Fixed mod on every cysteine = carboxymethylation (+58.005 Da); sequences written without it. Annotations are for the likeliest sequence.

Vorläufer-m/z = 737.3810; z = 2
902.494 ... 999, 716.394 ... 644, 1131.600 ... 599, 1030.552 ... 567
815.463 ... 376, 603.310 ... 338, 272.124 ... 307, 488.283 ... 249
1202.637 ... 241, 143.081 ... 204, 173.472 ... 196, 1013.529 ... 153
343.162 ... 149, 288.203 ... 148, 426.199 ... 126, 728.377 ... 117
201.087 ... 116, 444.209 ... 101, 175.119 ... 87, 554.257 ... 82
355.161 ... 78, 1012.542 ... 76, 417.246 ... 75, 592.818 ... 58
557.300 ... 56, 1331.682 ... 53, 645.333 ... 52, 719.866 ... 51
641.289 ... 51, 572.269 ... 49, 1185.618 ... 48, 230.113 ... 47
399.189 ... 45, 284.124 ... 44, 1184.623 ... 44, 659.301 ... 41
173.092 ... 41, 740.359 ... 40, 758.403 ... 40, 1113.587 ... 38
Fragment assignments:
mz,ion
175.119,y1 +R
288.203,y2 +I
417.246,y3 +E
488.283,y4 +A
603.310,y5 +D
716.394,y6 +L
815.463,y7 +V
902.494,y8 +S
1030.552,y9 +Q
1131.600,y10 +T
1202.637,y11 +A
1331.682,y12 +E
143.081,b2 +AA
272.124,b3 +E
343.162,b4 +A
444.209,b5 +T
572.269,b6 +Q
659.301,b7 +S
1012.542,y9-18
1013.529,y9-17
1113.587,y10-18
557.300,y10-18^2
1184.623,y11-18
1185.618,y11-17
592.818,y11-18^2
426.199,b5-18
554.257,b6-18
641.289,b7-18
740.359,b8-18
728.377,precursor-18^2
173.092,internal AT
201.087,internal AE
230.113,internal TQ
Best candidate: AAEATQSVLDAEIR (confidence 99%)
Elemental formula: C61H104N18O24
Calculated monoisotopic mass: 1472.7471 Da
Precursor mass error: +0.2 ppm
Share of listed intensity explained: 93%
Backbone bonds with an ion: 12 of 13
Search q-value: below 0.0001

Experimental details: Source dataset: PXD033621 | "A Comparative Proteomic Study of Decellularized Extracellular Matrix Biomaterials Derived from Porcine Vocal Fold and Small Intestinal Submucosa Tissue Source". The sample analysed here came from Sus scrofa. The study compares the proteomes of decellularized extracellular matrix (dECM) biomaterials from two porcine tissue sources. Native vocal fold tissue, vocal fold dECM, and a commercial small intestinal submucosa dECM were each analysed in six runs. Experimental condition: material: vocal fold; treatment: decellularized. The protease here was trypsin. The measurements were made on Orbitrap Fusion.